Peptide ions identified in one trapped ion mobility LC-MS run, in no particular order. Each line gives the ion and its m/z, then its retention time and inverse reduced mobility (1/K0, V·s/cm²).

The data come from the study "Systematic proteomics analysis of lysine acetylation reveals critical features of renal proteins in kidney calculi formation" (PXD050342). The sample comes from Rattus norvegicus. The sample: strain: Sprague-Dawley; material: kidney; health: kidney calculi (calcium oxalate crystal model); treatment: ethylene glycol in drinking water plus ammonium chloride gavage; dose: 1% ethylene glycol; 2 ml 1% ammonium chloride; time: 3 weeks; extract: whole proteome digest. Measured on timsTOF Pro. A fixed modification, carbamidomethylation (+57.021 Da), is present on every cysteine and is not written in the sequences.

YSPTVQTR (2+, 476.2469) RT 10.7 min; 1/K0 = 0.844
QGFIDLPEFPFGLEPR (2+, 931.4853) RT 82.7 min; 1/K0 = 1.138
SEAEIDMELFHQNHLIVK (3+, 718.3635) RT 59.6 min; 1/K0 = 0.959
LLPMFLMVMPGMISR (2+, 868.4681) RT 87.1 min; 1/K0 = 1.104
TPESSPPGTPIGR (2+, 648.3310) RT 18.9 min; 1/K0 = 0.944
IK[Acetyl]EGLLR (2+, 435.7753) RT 43.5 min; 1/K0 = 0.797
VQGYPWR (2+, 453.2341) RT 28.6 min; 1/K0 = 0.822
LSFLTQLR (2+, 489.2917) RT 59.6 min; 1/K0 = 0.851
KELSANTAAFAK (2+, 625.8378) RT 17.1 min; 1/K0 = 0.967
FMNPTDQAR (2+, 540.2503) RT 19.5 min; 1/K0 = 0.911
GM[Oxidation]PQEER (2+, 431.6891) RT 7.2 min; 1/K0 = 0.775
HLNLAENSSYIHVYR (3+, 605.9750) RT 37.7 min; 1/K0 = 0.948
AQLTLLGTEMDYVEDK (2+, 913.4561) RT 72.2 min; 1/K0 = 1.167
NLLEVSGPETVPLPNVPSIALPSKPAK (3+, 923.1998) RT 78.7 min; 1/K0 = 1.140
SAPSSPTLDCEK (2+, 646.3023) RT 14.5 min; 1/K0 = 0.949
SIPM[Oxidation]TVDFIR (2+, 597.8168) RT 55.4 min; 1/K0 = 0.927
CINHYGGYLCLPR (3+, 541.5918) RT 44.6 min; 1/K0 = 0.854
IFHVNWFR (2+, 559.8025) RT 56.6 min; 1/K0 = 0.916
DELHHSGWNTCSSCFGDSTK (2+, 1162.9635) RT 25.7 min; 1/K0 = 1.246
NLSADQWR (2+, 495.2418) RT 24.1 min; 1/K0 = 0.841
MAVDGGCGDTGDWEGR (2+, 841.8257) RT 28.9 min; 1/K0 = 1.043
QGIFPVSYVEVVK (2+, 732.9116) RT 75.4 min; 1/K0 = 1.086
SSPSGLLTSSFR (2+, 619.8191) RT 47.7 min; 1/K0 = 0.941
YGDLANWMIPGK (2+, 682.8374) RT 68.1 min; 1/K0 = 0.971
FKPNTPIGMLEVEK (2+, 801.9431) RT 52.5 min; 1/K0 = 1.082
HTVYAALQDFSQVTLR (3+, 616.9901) RT 67.1 min; 1/K0 = 0.937
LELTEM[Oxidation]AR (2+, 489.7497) RT 20.6 min; 1/K0 = 0.860
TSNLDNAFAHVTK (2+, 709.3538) RT 31.1 min; 1/K0 = 1.060
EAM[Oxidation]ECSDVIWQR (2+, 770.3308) RT 35.3 min; 1/K0 = 1.032
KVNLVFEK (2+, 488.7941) RT 26.7 min; 1/K0 = 0.857
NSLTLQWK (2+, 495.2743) RT 43.8 min; 1/K0 = 0.839
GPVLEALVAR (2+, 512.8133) RT 54.4 min; 1/K0 = 0.871
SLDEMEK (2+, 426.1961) RT 12.2 min; 1/K0 = 0.804
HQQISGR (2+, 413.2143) RT 5.4 min; 1/K0 = 0.773
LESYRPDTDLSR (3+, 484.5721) RT 21.8 min; 1/K0 = 0.792
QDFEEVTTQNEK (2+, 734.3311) RT 20.2 min; 1/K0 = 1.007